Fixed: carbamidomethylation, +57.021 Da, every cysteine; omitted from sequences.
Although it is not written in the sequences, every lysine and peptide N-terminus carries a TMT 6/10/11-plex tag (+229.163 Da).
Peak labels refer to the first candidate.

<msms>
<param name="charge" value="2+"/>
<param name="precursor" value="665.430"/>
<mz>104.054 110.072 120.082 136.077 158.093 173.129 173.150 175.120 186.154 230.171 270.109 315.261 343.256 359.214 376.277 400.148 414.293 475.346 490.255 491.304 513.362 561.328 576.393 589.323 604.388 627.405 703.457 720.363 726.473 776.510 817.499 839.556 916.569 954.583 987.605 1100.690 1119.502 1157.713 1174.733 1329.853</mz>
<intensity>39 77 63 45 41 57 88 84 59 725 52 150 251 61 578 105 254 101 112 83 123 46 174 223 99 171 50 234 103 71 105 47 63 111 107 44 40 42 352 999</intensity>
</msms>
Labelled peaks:
intact tag 230.171
a1 315.261
b1 343.256
y1 376.277
b2 414.293
y2 491.304
b3 513.362
y3 604.388
b4 627.405
y4 703.457
b5 726.473
y5 817.499
b6 839.556
y6 916.569
b7 954.583
y7 987.605
prec 1329.853
Proposed peptides:
1. LAVNVLDK: confident, 99%
Monoisotopic mass: 1328.8433 Da
Matched intensity: 65%
Bond coverage: 7 of 7
Protein: Beta-ketoacyl-[acyl-carrier-protein] synthase III (fabH, Q0K8L9)
Location: 224-231
Measured neutral mass: 1328.845 Da

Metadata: organism=Cupriavidus necator H16. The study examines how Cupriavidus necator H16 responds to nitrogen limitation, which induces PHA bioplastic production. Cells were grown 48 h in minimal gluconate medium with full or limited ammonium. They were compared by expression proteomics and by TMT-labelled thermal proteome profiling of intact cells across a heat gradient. Sample details: strain: H16; material: cells. Protease for the digest: trypsin. Instrument of acquisition: Q Exactive. Note that fragments of known charge are reported as if singly charged.